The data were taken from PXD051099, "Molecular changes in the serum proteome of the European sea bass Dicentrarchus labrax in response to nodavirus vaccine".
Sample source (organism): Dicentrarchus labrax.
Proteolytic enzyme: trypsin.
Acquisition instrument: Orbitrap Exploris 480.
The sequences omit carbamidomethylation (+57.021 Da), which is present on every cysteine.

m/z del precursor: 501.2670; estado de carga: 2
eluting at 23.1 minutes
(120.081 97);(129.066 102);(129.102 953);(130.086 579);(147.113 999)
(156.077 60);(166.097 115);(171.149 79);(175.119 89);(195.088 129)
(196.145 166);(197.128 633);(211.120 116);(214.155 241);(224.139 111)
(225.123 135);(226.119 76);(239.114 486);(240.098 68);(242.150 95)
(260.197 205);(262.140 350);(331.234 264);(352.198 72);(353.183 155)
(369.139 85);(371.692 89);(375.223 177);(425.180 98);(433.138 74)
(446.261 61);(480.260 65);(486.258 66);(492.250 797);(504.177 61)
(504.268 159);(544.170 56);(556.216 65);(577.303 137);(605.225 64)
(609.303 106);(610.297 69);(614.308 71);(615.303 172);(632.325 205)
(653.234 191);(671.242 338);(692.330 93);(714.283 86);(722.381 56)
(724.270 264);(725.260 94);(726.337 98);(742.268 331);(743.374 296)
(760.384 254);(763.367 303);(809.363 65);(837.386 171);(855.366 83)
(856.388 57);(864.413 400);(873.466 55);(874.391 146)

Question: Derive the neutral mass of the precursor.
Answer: In daltons, 1000.519, from (m/z − 1.00728) × 2.

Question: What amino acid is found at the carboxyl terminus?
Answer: K, that is, lysine.

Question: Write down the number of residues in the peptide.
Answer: Residue count: 8.

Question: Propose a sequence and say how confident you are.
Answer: QLQQELDK (prob. 99%)

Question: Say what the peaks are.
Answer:
- y1-H2O, 129.102
- y1-NH3, 130.086
- y1, 147.113
- a2, 214.155
- b2-H2O, 224.139
- b2-NH3, 225.123
- b2, 242.150
- y2, 262.140
- b3-H2O, 352.198
- b3-NH3, 353.183
- y6-H2O 2+, 371.692
- y3, 375.223
- b4-H2O, 480.260
- y4-H2O, 486.258
- y4, 504.268
- b5-H2O, 609.303
- y5-H2O, 614.308
- y5-NH3, 615.303
- y5, 632.325
- b6-H2O, 722.381
- y6, 760.384
- y7, 873.466
Probably mixed in: HTADMDALK, 2+, precursor 501.24. Ions: b2 239.114, y2 260.197, y3 331.234, b4 425.180, y4 446.261, b5 556.216, y5 577.303, b6 671.242, y6 692.330, y7 763.367, b8 855.366, y8 864.413